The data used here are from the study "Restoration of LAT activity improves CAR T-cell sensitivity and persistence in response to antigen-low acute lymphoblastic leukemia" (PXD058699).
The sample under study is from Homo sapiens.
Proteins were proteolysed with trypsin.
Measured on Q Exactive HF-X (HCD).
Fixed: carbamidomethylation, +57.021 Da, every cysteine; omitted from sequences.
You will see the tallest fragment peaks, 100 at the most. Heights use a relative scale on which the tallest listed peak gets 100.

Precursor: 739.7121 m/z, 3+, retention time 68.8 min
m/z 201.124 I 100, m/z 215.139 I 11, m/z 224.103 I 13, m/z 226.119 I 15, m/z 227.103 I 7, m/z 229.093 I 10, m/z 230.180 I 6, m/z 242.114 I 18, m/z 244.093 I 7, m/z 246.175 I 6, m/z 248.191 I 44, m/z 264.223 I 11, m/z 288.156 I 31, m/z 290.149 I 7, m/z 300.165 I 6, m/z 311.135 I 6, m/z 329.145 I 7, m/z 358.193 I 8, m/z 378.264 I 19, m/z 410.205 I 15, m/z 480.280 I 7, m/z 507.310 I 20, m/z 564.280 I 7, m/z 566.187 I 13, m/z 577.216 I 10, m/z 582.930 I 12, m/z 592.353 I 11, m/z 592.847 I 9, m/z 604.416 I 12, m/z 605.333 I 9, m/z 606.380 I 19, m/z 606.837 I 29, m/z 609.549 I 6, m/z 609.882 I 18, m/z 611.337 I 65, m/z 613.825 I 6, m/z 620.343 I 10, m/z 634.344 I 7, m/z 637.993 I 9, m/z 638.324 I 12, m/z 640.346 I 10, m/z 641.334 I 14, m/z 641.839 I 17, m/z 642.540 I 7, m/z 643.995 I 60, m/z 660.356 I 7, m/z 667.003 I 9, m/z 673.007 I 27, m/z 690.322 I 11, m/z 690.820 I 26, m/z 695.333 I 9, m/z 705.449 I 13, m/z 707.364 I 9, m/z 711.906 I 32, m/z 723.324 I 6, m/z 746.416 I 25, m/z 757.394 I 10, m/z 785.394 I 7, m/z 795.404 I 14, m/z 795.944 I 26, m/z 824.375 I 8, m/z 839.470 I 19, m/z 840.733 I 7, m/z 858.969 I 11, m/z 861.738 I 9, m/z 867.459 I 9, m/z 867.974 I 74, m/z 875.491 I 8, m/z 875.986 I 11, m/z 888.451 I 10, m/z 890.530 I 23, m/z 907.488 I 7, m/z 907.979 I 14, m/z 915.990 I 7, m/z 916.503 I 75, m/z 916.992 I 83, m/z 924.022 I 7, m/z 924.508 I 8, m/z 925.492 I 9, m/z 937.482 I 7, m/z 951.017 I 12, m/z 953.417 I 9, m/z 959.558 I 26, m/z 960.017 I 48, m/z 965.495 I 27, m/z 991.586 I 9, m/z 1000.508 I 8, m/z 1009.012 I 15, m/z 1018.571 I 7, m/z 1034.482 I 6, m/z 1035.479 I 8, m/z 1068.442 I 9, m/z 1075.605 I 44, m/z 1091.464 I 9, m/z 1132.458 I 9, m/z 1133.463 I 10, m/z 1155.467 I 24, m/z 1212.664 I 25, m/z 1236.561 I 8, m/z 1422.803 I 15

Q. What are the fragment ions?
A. y2 +LK(+4.03) 264.223; y3 +N 378.264; y4 +E 507.310; y5 +V 606.380; y6 +V 705.449; y8 +GQ 890.530; y10 +GQ 1075.605; y11 +H 1212.664; y11^2+ 606.837; y13 +PI 1422.803; y13^2+ 711.906; y14^2+ +S(+79.97) 795.404; y16^2+ +SV 888.451; y18^2+ +PG 965.495; y18^3+ 643.995; y19^2+ +S 1009.012; y19^3+ 673.007; b2 +TV 201.124; b3 +S 288.156; y14-98^2+ 746.416; y15-98^2+ 795.944; y16-98^2+ 839.470; y17-98^2+ 867.974; y18-98^2+ 916.503; y19-98^2+ 960.017; b10-98 907.488; b16-98^2+ 757.394; internal SPG-18 224.103; internal SPG 242.114; internal EN 244.093; internal SPGS 329.145

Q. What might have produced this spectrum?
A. TVSPGSVS(+79.97)PIHGQGQVVENLK(+4.03)
Estimated probability: 99%
Other candidates: n/a